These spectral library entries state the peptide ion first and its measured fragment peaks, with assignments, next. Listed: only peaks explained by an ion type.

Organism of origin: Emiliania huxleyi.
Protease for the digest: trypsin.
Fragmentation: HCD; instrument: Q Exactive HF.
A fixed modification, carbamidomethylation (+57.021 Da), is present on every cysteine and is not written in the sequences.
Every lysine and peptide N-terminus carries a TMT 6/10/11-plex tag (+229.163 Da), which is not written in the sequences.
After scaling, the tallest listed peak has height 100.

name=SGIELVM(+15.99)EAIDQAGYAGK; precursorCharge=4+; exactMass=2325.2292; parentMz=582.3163
    101.072 / 3 Q immonium
    136.076 / 90 Y immonium
    193.098 / 16 int(GY-CO)
    221.093 / 4 int(GY)
    229.119 / 3 int(ID)
    230.171 / 39 intact tag
    244.093 / 8 int(DQ)
    247.112 / 4 int(VM(+15.99))
    259.075 / 12 int(M(+15.99)E-H2O)
    277.086 / 21 int(M(+15.99)E)
    330.112 / 4 int(M(+15.99)EA-H2O)
    348.123 / 11 int(M(+15.99)EA)
    374.224 / 8 b2
    376.154 / 4 int(VM(+15.99)E)
    376.276 / 21 y1
    433.298 / 100 y2
    459.313 / 5 a3
    487.309 / 14 b3
    504.335 / 49 y3
    588.356 / 5 a4
    616.351 / 54 b4
    667.399 / 5 y4
    724.420 / 6 y5
    729.435 / 33 b5
    828.504 / 20 b6
Posterior probability: 99%

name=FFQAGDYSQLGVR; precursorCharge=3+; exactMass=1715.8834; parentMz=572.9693
    101.071 / 9 Q immonium
    120.081 / 27 F immonium
    136.076 / 81 Y immonium
    158.093 / 12 y1-NH3
    175.119 / 40 y1
    216.098 / 7 int(SQ)
    230.170 / 100 intact tag
    233.092 / 4 int(YS-H2O)
    244.093 / 6 int(AGD)
    251.103 / 9 int(YS)
    314.182 / 5 y3-NH3
    331.209 / 23 y3
    349.244 / 11 a1
    377.239 / 41 b1
    427.266 / 4 y4-NH3
    444.293 / 18 y4
    496.312 / 8 a2
    524.307 / 31 b2
    555.325 / 6 y5-NH3
    624.371 / 6 a3
    652.366 / 25 b3
    659.384 / 18 y6
    822.447 / 5 y7
    895.451 / 10 b6
Posterior probability: 99%

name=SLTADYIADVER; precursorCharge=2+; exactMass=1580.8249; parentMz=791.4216
    136.076 / 21 Y immonium
    158.093 / 15 y1-NH3
    175.119 / 81 y1
    201.124 / 7 int(VE-CO)
    229.119 / 7 int(VE)
    230.170 / 100 intact tag
    249.160 / 7 int(YI-CO)
    277.155 / 5 int(YI)
    287.135 / 7 y2-NH3
    288.119 / 4 int(TAD)
    289.207 / 20 a1
    304.162 / 5 y2
    317.202 / 41 b1
    402.291 / 13 a2
    403.230 / 65 y3
    430.287 / 17 b2
    531.334 / 14 b3
    602.371 / 7 b4
    717.398 / 44 b5
    865.442 / 23 y7
    880.461 / 24 b6
Posterior probability: 99%